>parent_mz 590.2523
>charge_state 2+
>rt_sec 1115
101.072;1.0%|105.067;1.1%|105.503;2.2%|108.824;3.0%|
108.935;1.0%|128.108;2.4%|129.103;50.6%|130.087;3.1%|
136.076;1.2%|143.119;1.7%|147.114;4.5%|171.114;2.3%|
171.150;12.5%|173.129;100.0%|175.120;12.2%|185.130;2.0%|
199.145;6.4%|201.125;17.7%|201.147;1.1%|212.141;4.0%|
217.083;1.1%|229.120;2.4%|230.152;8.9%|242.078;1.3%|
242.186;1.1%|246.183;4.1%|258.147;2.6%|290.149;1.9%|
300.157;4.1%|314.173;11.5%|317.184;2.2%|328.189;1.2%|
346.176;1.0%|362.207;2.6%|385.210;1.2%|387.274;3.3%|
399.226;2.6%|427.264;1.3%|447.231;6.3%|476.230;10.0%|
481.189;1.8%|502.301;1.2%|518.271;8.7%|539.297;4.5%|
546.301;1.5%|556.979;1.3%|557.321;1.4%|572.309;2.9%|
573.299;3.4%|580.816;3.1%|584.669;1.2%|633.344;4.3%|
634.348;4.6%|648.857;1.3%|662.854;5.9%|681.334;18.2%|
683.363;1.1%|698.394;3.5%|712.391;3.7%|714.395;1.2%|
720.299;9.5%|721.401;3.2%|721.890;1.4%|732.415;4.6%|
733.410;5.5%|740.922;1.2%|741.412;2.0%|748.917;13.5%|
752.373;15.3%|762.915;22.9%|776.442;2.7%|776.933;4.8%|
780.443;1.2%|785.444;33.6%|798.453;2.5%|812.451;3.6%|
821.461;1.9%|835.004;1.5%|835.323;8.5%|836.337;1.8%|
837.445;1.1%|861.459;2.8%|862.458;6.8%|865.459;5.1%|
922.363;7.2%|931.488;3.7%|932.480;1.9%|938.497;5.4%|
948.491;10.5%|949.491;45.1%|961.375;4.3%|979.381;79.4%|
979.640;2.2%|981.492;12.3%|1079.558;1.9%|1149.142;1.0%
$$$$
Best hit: SIGSDEDWDR
Estimated confidence: very high, 99%
Mods: none; Monoisotopic mass: 1178.4840 Da; Error: +5.1 ppm; Bonds covered: 7 of 9
Fragment matches: 175.120 [y1], 290.149 [y2], 476.230 [y3], 720.299 [y5], 835.323 [y6], 922.363 [y7], 979.381 [y8], 201.125 [b2], 258.147 [b3], 961.375 [y8-H2O], 481.189 [y8-H2O 2+], 173.129 [a2], 230.152 [a3]
Another precursor seems to contribute: TKSEVMDVLR, 2+, precursor 589.32. Ions: 317.184 [b3], 387.274 [y3], 502.301 [y4], 633.344 [y5], 732.415 [y6], 861.459 [y7], 948.491 [y8]

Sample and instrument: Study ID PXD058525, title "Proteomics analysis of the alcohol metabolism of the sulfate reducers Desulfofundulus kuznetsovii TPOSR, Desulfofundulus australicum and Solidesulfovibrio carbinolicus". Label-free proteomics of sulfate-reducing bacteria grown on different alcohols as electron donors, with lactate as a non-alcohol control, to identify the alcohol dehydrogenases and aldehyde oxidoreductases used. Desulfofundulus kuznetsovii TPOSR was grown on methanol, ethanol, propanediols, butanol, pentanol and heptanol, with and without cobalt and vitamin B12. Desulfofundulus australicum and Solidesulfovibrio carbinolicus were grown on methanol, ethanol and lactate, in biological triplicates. The proteins underwent trypsin digestion. Data were collected with HCD fragmentation on Orbitrap Exploris 480.